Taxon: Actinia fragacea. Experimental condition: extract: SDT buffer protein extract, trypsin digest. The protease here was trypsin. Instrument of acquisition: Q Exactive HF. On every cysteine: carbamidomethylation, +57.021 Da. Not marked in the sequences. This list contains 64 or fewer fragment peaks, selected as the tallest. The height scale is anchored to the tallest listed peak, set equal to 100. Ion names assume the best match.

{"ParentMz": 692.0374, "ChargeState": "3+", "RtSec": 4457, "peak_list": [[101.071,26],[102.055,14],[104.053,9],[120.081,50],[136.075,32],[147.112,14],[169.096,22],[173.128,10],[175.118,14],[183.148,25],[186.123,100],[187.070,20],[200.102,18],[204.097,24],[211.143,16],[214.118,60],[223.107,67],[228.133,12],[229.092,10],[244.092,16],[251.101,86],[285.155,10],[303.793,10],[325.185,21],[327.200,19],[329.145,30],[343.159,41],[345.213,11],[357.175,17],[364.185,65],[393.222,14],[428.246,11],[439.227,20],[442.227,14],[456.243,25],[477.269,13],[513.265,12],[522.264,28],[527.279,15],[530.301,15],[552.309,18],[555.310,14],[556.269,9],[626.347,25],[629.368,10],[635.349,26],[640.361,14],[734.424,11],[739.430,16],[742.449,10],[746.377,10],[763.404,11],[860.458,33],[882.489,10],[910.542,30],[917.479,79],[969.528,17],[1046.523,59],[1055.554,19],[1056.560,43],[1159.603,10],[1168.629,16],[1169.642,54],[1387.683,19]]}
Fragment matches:
  251.10 b2
  917.48 y8
  223.11 a2
  364.19 b3
  1046.52 y9
  120.08 F immonium
  860.46 y7
  136.08 Y immonium
  522.26 y4
  101.07 Q immonium
  635.35 y5
  325.19 PIN internal
  439.23 PINN internal
  1387.68 y12
  552.31 PINNL internal
  357.18 NLE internal
  175.12 y1
  102.06 E immonium
  393.22 y3
  477.27 b4
  763.40 y6
  1159.60 y10
  746.38 y6-NH3
Candidate sequences:
  SYLLPINNLEGPQLEFAR | 0.99
Calculated mass: 2073.0895 Da; Precursor error: +0.4 ppm; Intensity explained: 46%; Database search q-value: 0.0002; Residues the ladder does not order: S1-Y2, P5-I6, F16-A17